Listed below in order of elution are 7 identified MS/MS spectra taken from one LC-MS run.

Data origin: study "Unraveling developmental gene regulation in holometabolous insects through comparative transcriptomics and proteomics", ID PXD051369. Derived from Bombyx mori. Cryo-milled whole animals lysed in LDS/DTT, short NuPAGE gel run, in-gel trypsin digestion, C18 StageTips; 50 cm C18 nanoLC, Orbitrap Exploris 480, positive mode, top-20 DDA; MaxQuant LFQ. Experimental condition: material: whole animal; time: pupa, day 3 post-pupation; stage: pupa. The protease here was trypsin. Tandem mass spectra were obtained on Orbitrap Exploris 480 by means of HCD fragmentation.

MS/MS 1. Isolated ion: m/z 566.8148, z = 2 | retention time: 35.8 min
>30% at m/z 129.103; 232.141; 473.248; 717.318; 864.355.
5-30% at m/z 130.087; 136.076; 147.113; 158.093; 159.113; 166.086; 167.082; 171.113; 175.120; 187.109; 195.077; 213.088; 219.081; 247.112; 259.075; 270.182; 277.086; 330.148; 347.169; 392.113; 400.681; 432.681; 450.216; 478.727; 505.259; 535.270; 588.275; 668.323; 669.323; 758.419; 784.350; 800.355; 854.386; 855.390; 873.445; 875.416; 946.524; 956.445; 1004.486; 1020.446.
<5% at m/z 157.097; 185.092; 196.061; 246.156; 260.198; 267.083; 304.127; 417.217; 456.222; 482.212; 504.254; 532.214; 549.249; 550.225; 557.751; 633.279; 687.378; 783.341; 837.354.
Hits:
  SVTNVKDEIK | 0.90
Monoisotopic mass: 1131.6136 Da
Bonds covered: 3 of 9
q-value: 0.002
Measured neutral mass: 1131.615 Da
Residues whose order the peaks leave open: S1-V2, T3-E8
Explained peaks: y1-H2O 129.10, y1-NH3 130.09, y1 147.11, a2 159.11, b2 187.11, y2 260.20, y8 946.52
Probable co-eluting peptide: LGVM(+15.99)EDPSNR (2+, m/z 567.27): b2 171.11, y1 175.12, b3 270.18, b4 417.22, y4 473.25, y5 588.28, y6 717.32, y7 864.36, y9 1020.45

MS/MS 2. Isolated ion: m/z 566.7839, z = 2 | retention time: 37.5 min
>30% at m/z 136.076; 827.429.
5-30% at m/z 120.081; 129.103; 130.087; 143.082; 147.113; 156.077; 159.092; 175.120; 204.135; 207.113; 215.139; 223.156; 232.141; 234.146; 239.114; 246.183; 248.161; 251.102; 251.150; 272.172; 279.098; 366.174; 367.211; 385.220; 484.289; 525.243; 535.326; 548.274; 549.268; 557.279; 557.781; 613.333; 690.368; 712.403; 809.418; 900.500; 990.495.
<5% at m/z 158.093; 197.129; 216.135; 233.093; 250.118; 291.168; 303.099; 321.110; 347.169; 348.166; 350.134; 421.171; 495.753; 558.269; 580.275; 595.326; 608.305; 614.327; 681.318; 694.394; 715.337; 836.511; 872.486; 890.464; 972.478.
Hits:
  AAYDVEVHTK | 0.99
Monoisotopic mass: 1131.5560 Da
Bonds covered: 8 of 9
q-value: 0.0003
Measured neutral mass: 1131.553 Da
Residues whose order the peaks leave open: none
Explained peaks: y1-H2O 129.10, y1-NH3 130.09, immonium Y 136.08, b2 143.08, y1 147.11, int. HT 239.11, y2 248.16, int. YD-CO 251.10, int. YD 279.10, int. AYD 350.13, y3-H2O 367.21, y3 385.22, b4 421.17, y4 484.29, y8++ 495.75, p-H2O++ 557.78, p-NH3++ 558.27, y5-H2O 595.33, y5 613.33, y6-H2O 694.39, y6 712.40, y7-H2O 809.42, y7 827.43, y8-H2O 972.48, y8 990.50

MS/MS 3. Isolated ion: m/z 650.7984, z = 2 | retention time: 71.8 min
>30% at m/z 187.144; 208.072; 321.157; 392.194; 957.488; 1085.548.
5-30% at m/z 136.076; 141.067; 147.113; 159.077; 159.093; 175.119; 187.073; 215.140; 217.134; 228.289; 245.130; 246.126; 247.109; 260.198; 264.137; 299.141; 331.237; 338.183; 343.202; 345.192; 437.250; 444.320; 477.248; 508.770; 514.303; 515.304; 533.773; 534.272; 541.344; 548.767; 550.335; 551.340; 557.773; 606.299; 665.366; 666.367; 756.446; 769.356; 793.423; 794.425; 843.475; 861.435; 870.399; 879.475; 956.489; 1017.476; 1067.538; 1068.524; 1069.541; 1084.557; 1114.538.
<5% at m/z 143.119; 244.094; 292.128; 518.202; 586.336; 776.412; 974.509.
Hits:
  GEPFTYESGWK | 0.90
Monoisotopic mass: 1299.5772 Da
Bonds covered: 7 of 10
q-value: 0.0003
Species: Bombyx mori
Measured neutral mass: 1299.582 Da
Residues whose order the peaks leave open: G1-E2, S8-W10
Explained peaks: immonium Y 136.08, y1 147.11, a2 159.08, immonium W 159.09, b2 187.07, y4 477.25, y9-H2O++ 548.77, y9++ 557.77, y5 606.30, y6 769.36, y7 870.40, y8 1017.48, y9 1114.54

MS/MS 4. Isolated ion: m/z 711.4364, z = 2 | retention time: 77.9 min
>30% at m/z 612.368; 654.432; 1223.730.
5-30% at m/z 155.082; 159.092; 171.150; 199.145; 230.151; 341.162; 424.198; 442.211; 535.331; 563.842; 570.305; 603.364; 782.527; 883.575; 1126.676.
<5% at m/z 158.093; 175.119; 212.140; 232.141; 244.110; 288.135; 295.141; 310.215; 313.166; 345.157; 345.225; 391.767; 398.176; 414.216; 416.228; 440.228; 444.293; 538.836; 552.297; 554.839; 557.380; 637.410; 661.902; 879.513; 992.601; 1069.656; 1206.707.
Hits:
  VVPGWTKPIVIGR | 0.99
Monoisotopic mass: 1420.8555 Da
Bonds covered: 12 of 12
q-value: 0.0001
Species: Bombyx mori
Measured neutral mass: 1420.858 Da
Residues whose order the peaks leave open: none
Explained peaks: int. PG 155.08, y1-NH3 158.09, immonium W 159.09, a2 171.15, y1 175.12, b2 199.15, int. TK-H2O 212.14, int. TK 230.15, y2 232.14, int. GW 244.11, int. WT 288.14, int. PIV 310.22, int. PGW 341.16, int. GWT 345.16, y3 345.23, y7++ 391.77, int. WTK 416.23, int. VPGW 440.23, int. PGWT 442.21, y4 444.29, y9++ 535.33, y10-H2O++ 554.84, y5 557.38, y10++ 563.84, int. PGWTK 570.31, y11-H2O++ 603.36, y11++ 612.37, y6-NH3 637.41, y6 654.43, y12++ 661.90, y7 782.53, y8 883.58, y9 1069.66, y10 1126.68, y11-NH3 1206.71, y11 1223.73

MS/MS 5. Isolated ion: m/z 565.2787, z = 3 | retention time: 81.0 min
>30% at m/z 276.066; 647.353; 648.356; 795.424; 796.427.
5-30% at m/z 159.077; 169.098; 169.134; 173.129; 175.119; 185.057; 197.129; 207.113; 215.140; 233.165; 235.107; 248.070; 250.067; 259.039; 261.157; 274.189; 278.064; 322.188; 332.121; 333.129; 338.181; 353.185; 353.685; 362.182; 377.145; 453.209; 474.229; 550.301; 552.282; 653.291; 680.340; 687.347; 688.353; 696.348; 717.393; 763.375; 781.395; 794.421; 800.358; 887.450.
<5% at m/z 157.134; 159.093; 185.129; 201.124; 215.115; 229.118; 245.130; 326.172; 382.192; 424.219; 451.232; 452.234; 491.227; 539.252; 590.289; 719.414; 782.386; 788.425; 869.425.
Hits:
  SLHDVQTLFNDYNK | 0.90
Monoisotopic mass: 1692.8107 Da
Bonds covered: 11 of 13
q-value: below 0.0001
Species: Bombyx mori
Measured neutral mass: 1692.814 Da
Residues whose order the peaks leave open: S1-L2, N13-K14
Explained peaks: a2 173.13, b2 201.12, y2 261.16, b3 338.18, b7-H2O++ 382.19, y3 424.22, b4 453.21, y4 539.25, b5 552.28, y5 653.29, b6 680.34, b7-H2O 763.38, b7 781.40, y6 800.36

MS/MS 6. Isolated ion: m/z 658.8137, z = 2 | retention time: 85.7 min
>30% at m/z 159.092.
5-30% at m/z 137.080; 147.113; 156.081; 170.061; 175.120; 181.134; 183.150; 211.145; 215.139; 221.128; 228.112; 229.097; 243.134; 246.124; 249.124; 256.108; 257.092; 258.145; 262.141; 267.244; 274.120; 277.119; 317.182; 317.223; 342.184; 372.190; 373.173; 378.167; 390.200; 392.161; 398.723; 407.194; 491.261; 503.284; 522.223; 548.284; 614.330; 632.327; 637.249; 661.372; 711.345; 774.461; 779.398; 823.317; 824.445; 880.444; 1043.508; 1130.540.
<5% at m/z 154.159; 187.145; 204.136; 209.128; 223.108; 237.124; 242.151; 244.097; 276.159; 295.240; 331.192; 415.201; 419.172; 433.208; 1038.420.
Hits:
  WSYTFELQDK | 0.99
Monoisotopic mass: 1315.6085 Da
Bonds covered: 9 of 9
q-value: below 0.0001
Species: Bombyx mori
Measured neutral mass: 1315.613 Da
Residues whose order the peaks leave open: none
Explained peaks: y1 147.11, immonium W 159.09, int. EL-CO 215.14, int. TF-CO 221.13, int. LQ 242.15, int. EL 243.13, a2 246.12, int. TF 249.12, b2-H2O 256.11, y2 262.14, b2 274.12, int. FE 277.12, y3-H2O 372.19, y3-NH3 373.17, int. TFE 378.17, y3 390.20, b3-H2O 419.17, y4 503.28, y5 632.33, y6 779.40, y7 880.44, y8 1043.51, y9 1130.54

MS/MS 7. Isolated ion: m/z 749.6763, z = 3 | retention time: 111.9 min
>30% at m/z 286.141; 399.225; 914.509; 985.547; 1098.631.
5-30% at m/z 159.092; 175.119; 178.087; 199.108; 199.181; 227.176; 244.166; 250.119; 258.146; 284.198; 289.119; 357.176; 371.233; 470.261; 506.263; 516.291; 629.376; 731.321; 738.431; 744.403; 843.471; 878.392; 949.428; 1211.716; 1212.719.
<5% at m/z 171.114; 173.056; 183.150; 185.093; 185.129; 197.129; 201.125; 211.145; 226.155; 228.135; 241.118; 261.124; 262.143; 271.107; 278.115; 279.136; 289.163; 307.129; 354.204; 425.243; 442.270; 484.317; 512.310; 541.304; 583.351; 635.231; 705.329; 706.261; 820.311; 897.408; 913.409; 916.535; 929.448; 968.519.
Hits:
  NYGSDEATIFSLAFGEDADPK | 0.90
Monoisotopic mass: 2246.0015 Da
Bonds covered: 5 of 20
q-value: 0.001
Measured neutral mass: 2246.007 Da
Residues whose order the peaks leave open: N1-Y2, G3-L12, G15-D19, P20-K21
Explained peaks: y2-H2O 226.16, y2 244.17, a2 250.12, b2 278.12, y7 731.32, b8-H2O 820.31, y8 878.39, y9 949.43
Probable co-eluting peptide: DGLLIAAVDLNLNR (2+, m/z 748.93): b2 173.06, y1 175.12, b3 286.14, y2 289.16, b4 399.23, b5 512.31, y4 516.29, y5 629.38, y6 744.40, y7 843.47, y8 914.51, y9 985.55, y10 1098.63, y11 1211.72